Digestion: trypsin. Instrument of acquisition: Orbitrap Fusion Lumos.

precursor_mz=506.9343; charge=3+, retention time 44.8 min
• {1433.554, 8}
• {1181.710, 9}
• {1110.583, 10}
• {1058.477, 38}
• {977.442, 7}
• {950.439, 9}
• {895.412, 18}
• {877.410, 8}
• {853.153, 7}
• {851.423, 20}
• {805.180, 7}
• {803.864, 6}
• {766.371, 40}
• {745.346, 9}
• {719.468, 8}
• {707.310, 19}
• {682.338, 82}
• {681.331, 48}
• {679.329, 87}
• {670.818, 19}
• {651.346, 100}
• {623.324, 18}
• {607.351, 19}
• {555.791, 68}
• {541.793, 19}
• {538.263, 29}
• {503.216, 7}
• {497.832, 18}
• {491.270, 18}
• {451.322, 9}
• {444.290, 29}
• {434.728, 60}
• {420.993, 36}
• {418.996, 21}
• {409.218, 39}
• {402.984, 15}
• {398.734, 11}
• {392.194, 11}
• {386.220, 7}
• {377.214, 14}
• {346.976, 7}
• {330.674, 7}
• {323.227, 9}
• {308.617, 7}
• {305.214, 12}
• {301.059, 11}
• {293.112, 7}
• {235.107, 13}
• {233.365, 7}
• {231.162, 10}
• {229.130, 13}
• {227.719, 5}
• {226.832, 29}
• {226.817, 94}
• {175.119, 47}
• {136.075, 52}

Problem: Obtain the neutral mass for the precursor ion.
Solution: Using (m/z − 1.00728) × 3, the mass is 1517.781 Da.

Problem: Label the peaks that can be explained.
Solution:
ion	m/z
y1 +R	175.12
y3 +YA	409.22
y4 +E	538.26
y5 +L	651.35
y6 +D	766.37
y7 +E	895.41
y8 +Y	1058.48
b1 2+ +[TMTpro]-R	231.16
b3 2+ +YE	377.21
b4 2+ +D	434.73
b5 2+ +L	491.27
b6 +E	1110.58
b6 2+	555.79
y2-NH3	229.13
y3-NH3	392.19
y7-H2O	877.41
b2-NH3	607.35
b4-NH3	851.42
internal YA	235.11
internal YE	293.11
Imm-Y	136.08
tag ion	305.21

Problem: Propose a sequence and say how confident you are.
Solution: [TMTpro]-RYEDLEYAR (confidence 99%)

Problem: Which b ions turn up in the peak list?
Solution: b1, b3, b4, b5 and b6.

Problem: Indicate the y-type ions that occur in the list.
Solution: y1, y3, y4, y5, y6, y7 and y8.